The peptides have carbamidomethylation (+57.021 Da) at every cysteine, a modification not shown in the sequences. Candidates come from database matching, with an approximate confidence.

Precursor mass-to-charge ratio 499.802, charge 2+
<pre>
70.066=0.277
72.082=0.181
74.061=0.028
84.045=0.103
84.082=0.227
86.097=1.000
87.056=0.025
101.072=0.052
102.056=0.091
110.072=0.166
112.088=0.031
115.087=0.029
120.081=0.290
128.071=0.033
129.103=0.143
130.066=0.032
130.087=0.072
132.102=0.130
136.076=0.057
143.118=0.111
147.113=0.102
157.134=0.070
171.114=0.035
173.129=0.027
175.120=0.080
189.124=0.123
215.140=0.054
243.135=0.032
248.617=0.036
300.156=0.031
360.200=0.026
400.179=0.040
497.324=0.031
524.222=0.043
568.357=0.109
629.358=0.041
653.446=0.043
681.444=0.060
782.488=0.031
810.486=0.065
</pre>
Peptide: RVLQALEGL
P(correct): 0.99
Elemental formula: C44H79N13O13
Bonds covered: 5 of 8
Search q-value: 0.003
Protein: Small ribosomal subunit protein eS19 (RPS19, P39019)
Location: 102-110
Protein's organism: Homo sapiens
Observed mass: 997.589 Da
Stretches of unproven order: R1-Q4
Fragment assignments: [(72.082, "immonium V"), (84.045, "immonium E-H2O"), (86.097, "immonium L/I"), (101.072, "immonium Q"), (102.056, "immonium E"), (112.088, "immonium R-NH3"), (132.102, "y1"), (171.114, "y2-H2O"), (189.124, "y2"), (215.140, "int. LE-CO"), (243.135, "int. LE"), (300.156, "y3-H2O"), (497.324, "b4"), (568.357, "b5"), (653.446, "a6"), (681.444, "b6"), (782.488, "a7"), (810.486, "b7")]

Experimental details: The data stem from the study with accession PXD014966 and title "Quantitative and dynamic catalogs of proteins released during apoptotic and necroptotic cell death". The sample was sourced from Homo sapiens. The sample: treatment: vehicle (DMSO); time: 7 h; method: label-free. The protease used was trypsin. Fragmentation = HCD.